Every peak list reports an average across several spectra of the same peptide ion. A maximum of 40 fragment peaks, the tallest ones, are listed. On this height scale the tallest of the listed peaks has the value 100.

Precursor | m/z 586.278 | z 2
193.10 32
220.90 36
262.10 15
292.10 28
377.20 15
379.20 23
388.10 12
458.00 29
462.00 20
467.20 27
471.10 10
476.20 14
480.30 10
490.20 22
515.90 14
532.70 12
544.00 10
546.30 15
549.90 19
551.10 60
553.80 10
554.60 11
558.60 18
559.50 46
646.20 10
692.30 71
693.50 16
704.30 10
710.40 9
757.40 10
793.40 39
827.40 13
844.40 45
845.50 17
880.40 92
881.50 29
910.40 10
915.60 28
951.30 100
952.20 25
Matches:
- GYASTTTLDDK (confidence 0.99)
Molecular formula: C49H78N12O21
Calculated mass: 1170.5404 Da
Share of listed intensity explained: 54%
Bonds covered: 7 of 10
Taxon: Schizosaccharomyces pombe
Labelled peaks:
193.10 32 a2
220.90 36 b2
262.10 15 y2
292.10 28 b3
377.20 15 y3
379.20 23 b4
388.10 12 unassigned
458.00 29 unassigned
462.00 20 unassigned
467.20 27 unassigned
471.10 10 unassigned
476.20 14 y9^2
480.30 10 b5
490.20 22 y4
515.90 14 unassigned
532.70 12 unassigned
544.00 10 unassigned
546.30 15 unassigned
549.90 19 unassigned
551.10 60 unassigned
553.80 10 unassigned
554.60 11 unassigned
558.60 18 unassigned
559.50 46 unassigned
646.20 10 unassigned
692.30 71 y6
693.50 16 unassigned
704.30 10 unassigned
710.40 9 unassigned
757.40 10 unassigned
793.40 39 y7
827.40 13 unassigned
844.40 45 unassigned
845.50 17 unassigned
880.40 92 y8
881.50 29 y8 M+1
910.40 10 b9
915.60 28 unassigned
951.30 100 y9
952.20 25 y9 M+1

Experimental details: Organism(s): Schizosaccharomyces pombe. MS/MS fragmentation: CID. The fragment scans are low resolution (about ±0.5 m/z).